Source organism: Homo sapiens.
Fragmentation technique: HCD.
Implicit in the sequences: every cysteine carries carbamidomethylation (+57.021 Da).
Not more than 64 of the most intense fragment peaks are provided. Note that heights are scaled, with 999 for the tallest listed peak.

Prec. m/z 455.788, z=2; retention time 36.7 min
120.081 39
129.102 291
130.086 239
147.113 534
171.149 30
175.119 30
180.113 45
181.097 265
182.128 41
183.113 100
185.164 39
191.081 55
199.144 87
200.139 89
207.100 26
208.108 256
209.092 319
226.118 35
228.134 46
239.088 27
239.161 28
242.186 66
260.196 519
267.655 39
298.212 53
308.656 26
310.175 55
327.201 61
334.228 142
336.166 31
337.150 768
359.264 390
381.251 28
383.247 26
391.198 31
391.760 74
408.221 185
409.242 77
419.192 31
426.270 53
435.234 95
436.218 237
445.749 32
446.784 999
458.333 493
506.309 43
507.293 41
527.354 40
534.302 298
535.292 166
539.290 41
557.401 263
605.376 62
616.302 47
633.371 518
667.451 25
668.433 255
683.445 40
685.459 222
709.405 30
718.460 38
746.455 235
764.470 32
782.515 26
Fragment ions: 129.102 [y1-H2O], 130.086 [y1-NH3], 147.113 [y1], 171.149 [int. VV-CO], 199.144 [int. VV], 200.139 [int. QV-CO], 208.108 [b2-H2O], 209.092 [b2-NH3], 226.118 [b2], 228.134 [int. QV], 242.186 [y2-H2O], 260.196 [y2], 298.212 [int. VVV], 327.201 [int. QVV], 336.166 [b3-H2O], 337.150 [b3-NH3], 359.264 [y3], 383.247 [y7-NH3^2+], 391.760 [y7^2+], 426.270 [int. QVVV], 435.234 [b4-H2O], 436.218 [b4-NH3], 446.784 [prec-H2O^2+], 458.333 [y4], 534.302 [b5-H2O], 535.292 [b5-NH3], 557.401 [y5], 633.371 [b6-H2O], 668.433 [y6-NH3], 685.459 [y6], 746.455 [b7-H2O], 764.470 [b7], 782.515 [y7]
Potential peptides:
#1 QPQVVVLK: 99%
Mods: none
Molecular formula: C42H75N11O11
Backbone bonds with an ion: 7 of 7
Protein: Uncharacterized protein KIAA1143 (KIAA1143, Q96AT1)
Position in protein: 56-63
Taxon: Homo sapiens
Measured neutral mass: 909.561 Da
Order not fixed by the main ion series: none